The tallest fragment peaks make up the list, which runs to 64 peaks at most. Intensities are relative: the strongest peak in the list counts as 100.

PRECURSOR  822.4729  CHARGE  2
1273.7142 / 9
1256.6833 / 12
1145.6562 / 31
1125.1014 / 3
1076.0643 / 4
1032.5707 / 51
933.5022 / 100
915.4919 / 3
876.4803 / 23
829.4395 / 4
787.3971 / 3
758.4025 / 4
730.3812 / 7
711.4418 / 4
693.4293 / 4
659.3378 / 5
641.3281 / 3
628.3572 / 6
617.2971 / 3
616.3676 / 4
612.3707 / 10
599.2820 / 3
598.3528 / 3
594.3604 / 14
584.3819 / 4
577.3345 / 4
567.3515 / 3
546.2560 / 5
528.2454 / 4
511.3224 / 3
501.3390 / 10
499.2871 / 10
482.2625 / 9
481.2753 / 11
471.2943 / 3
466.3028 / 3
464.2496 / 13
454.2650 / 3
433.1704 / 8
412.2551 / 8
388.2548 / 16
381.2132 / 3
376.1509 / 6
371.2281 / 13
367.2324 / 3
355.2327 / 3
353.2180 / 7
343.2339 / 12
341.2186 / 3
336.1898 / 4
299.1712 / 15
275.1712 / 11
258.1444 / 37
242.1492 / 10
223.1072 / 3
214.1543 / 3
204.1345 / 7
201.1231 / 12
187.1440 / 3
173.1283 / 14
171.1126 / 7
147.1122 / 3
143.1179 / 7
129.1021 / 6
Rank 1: SLGLQLVGPYDILAGK
Assignment confidence: high, 99%
Precursor error: +1.1 ppm
Matched intensity: 85%
Bonds covered: 13 of 15
Protein: Histone PARylation factor 1 (HPF1, Q9NWY4)
Organism: Homo sapiens
Precursor neutral mass: 1642.931 Da
Order not shown by the fragments: S1-L2, P9-Y10
Identified fragments: y1-H2O 129.1021, int LG-CO 143.1179, y1 147.1122, int LG 171.1126, a2 173.1283, b2 201.1231, y2 204.1345, int LQ-CO 214.1543, int LQ 242.1492, b3 258.1444, y3 275.1712, int GLQ 299.1712, int QLV 341.2186, a4 343.2339, b4-H2O 353.2180, int LQL 355.2327, int LVGP 367.2324, b4 371.2281, int PYD 376.1509, y4 388.2548, int LGLQ 412.2551, int GPYD 433.1704, a5 471.2943, b5-H2O 481.2753, b5-NH3 482.2625, b5 499.2871, y5 501.3390, b6-H2O 594.3604, y6-H2O 598.3528, b6 612.3707, y6 616.3676, y12-H2O++ 628.3572, b7-H2O 693.4293, b7 711.4418, y8 876.4803, y9-H2O 915.4919, y9 933.5022, y10 1032.5707, y11 1145.6562, b12 1256.6833, y12 1273.7142

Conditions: Source species: Homo sapiens. Fragmentation = HCD.